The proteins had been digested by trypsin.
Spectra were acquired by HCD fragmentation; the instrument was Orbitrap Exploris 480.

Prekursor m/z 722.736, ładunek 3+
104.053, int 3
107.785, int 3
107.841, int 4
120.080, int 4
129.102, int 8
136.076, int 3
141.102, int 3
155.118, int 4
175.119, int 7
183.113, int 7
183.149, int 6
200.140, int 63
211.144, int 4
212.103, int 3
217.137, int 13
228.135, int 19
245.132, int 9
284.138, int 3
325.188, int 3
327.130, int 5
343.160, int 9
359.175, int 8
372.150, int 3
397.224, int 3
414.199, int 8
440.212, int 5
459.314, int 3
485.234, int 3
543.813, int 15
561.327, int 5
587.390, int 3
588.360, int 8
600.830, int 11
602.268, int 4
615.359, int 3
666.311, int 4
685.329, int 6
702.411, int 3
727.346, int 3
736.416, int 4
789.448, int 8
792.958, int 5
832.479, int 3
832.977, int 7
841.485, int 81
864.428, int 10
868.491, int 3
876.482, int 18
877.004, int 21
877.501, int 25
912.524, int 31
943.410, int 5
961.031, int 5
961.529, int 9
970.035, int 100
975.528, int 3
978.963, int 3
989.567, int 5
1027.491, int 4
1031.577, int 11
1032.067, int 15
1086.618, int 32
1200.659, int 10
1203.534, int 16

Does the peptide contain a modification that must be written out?
None to report.

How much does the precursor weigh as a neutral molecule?
Applying (m/z − 1.00728) × 3 yields 2165.186 Da.

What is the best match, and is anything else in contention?
NIDAAPLLENVLSLDEKRR
Assignment confidence: almost certain

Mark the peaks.
y1: 175.119
int PL-CO: 183.149
a2: 200.140
int PL: 211.144
b2: 228.135
b3: 343.160
b4: 414.199
y3: 459.314
b5: 485.234
y4: 588.360
y10++: 615.359
y12++: 736.416
y13++: 792.958
y14-H2O++: 832.479
y14-NH3++: 832.977
y14++: 841.485
y15-NH3++: 868.491
y15++: 877.004
y15++ iso1: 877.501
y16++: 912.524
y17-H2O++: 961.031
y17-NH3++: 961.529
y17++: 970.035

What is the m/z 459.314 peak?
The signal at m/z 459.314 corresponds to y3, namely the last 3 residues (KRR), charge 1+.